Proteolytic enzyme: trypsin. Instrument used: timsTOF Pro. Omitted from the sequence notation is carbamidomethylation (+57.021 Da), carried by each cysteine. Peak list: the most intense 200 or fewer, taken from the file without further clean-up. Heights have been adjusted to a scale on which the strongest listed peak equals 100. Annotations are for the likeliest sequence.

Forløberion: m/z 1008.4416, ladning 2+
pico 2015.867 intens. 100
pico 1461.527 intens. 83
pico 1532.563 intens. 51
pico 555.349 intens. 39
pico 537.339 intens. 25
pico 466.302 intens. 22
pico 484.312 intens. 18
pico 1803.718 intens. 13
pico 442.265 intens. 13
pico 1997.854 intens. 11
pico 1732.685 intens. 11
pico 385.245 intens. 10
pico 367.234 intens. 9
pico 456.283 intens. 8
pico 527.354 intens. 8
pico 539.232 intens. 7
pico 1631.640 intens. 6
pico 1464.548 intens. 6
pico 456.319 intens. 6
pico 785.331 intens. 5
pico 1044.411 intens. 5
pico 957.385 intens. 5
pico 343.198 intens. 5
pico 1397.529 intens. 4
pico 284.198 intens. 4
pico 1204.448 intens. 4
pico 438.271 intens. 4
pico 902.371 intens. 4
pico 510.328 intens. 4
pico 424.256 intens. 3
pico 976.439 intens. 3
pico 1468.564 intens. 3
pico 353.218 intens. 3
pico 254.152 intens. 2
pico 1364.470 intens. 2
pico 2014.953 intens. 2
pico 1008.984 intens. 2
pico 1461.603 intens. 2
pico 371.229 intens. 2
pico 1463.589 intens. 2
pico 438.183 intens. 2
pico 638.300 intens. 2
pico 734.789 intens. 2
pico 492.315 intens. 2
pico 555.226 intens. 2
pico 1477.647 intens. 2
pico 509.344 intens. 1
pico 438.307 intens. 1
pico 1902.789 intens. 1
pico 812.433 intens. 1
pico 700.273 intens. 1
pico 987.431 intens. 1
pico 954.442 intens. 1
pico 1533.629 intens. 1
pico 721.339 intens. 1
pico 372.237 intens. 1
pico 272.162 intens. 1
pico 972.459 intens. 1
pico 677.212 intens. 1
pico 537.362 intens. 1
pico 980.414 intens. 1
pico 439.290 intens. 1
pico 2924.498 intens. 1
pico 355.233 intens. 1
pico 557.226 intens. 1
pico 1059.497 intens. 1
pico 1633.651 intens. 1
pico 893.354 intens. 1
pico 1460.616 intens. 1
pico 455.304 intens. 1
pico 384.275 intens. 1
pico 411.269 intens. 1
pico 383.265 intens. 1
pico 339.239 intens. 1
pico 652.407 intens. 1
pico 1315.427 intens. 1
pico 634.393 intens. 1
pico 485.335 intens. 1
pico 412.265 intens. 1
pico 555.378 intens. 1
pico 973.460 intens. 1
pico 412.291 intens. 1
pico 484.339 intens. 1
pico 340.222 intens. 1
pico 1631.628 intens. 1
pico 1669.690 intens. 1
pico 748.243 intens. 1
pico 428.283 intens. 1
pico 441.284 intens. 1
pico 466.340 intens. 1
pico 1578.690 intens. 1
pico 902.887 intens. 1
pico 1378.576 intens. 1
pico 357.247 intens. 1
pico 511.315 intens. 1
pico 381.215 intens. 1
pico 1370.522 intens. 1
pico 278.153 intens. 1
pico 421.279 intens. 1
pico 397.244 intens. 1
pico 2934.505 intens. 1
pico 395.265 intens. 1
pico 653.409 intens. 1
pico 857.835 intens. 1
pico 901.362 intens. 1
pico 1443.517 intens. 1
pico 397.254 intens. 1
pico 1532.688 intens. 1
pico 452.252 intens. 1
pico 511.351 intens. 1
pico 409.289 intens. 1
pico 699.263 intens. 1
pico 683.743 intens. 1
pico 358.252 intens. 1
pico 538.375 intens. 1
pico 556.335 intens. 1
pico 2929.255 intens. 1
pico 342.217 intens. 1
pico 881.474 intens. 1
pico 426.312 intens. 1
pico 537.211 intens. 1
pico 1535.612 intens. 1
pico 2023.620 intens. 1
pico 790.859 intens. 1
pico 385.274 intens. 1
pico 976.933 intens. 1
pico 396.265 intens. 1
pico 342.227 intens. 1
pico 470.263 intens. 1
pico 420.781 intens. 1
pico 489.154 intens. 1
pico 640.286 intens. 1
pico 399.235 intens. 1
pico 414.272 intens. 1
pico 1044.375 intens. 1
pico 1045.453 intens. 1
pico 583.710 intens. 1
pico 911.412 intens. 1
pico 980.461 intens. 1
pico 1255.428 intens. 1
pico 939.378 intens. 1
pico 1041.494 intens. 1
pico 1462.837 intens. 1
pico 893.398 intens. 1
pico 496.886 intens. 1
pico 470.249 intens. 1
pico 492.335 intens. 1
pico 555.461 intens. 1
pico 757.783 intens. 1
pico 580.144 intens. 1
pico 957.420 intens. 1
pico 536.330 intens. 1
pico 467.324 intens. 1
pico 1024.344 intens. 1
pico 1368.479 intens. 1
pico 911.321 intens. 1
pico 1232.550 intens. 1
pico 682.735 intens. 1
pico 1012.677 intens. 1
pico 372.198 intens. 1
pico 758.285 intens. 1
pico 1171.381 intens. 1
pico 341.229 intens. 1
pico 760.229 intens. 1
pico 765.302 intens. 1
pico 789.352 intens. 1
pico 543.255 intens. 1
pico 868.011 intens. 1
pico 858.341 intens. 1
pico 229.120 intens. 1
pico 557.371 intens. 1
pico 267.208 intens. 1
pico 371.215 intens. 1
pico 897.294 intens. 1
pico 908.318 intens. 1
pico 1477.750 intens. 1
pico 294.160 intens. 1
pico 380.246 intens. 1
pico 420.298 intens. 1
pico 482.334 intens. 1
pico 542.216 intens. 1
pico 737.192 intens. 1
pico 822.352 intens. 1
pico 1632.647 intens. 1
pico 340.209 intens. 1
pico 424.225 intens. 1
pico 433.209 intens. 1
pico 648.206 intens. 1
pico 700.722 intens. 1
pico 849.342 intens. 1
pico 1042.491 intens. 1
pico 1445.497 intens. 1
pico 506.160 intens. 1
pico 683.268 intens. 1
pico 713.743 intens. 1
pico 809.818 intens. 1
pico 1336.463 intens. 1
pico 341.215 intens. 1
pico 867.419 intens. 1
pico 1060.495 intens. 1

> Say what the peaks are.
y2 278.153 | y3 438.183 | y4 539.232 | y5 638.300 | y6 785.331 | y8 957.385 | y9 1044.411 | y10 1204.448 | y11 1364.470 | y11²⁺ 682.735 | y12 1461.527 | y13 1532.563 | y14 1631.640 | y15 1732.685 | y16 1803.718 | y16²⁺ 902.371 | y17 1902.789 | b3 284.198 | b4 385.245 | b5 484.312 | b6 555.349 | b7 652.407 | b8 812.433 | b9 972.459 | b10 1059.497 | b13 1378.576 | b14 1477.647 | b15 1578.690 | y6-CH4SO 721.339 | y8-H2O 939.378 | y9-CH4SO 980.414 | y12-CH4SO 1397.529 | y12-H2O 1443.517 | y13-CH4SO 1468.564 | y13-H2O²⁺ 757.783 | y15-H2O²⁺ 857.835 | y16-H2O²⁺ 893.354 | b4-H2O 367.234 | b5-H2O 466.302 | b6-H2O 537.339 | b7-H2O 634.393 | b9-H2O 954.442 | b10-H2O 1041.494 | a4 357.247 | a5 456.319 | a6 527.354 | p-CH4SO²⁺ 976.439 | p 2015.867 | int(VAT-H2O) 254.152 | int(VAT) 272.162 | int(ATVA) 343.198 | int(VATV) 371.229 | int(APCC) 489.154 | b7 isotope 653.409 | y13-H2O²⁺ isotope 758.285 | y15-H2O²⁺ isotope 858.341 | b9 isotope 973.460 | p-CH4SO²⁺ isotope 976.933 | b10-H2O isotope 1042.491 | b10 isotope 1060.495 | y14 isotope 1632.647

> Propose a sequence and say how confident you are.
1. IVATVAPCCSGDM[Oxidation]VTCMK, near certain, 99%